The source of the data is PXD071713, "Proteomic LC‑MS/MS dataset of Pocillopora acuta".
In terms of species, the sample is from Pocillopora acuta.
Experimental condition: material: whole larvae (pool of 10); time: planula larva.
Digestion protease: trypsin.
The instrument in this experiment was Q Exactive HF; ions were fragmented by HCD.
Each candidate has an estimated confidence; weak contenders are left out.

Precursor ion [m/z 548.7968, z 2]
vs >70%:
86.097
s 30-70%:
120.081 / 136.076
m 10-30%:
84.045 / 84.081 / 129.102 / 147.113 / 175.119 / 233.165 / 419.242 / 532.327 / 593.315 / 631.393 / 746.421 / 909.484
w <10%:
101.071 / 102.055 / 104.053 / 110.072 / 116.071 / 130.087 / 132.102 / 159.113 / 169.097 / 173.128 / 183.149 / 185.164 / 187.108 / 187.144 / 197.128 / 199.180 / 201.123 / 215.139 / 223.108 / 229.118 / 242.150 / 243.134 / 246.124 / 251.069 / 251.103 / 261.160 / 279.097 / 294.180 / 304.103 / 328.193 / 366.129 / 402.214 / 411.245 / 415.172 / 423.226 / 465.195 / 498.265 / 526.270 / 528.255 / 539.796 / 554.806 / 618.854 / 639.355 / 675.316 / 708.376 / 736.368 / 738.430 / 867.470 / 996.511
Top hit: VSYDVLPFR selected as M+1 (prob. 90%)
Mods: none; Share of listed intensity explained: 53%; Observed mass: 1095.579 Da (M+1 peak); Order not shown by the fragments: P7-F8
Ion assignments: 86.097 (immonium L/I); 120.081 (immonium F); 136.076 (immonium Y); 159.113 (a2); 169.097 (b2-18); 175.119 (y1); 187.108 (b2); 223.108 (internal SY-28); 251.103 (internal SY); 279.097 (internal YD); 366.129 (internal SYD); 402.214 (y3-17); 419.242 (y3); 465.195 (b4); 532.327 (y4); 631.393 (y5); 746.421 (y6); 909.484 (y7); 996.511 (y8)
Further peaks fit a co-eluting peptide: FLEAM[Oxidation]GLEVLDHVR [z=3] - 261.160 (b2); 411.245 (y3); 526.270 (y4); 639.355 (y5); 738.430 (y6); 867.470 (y7)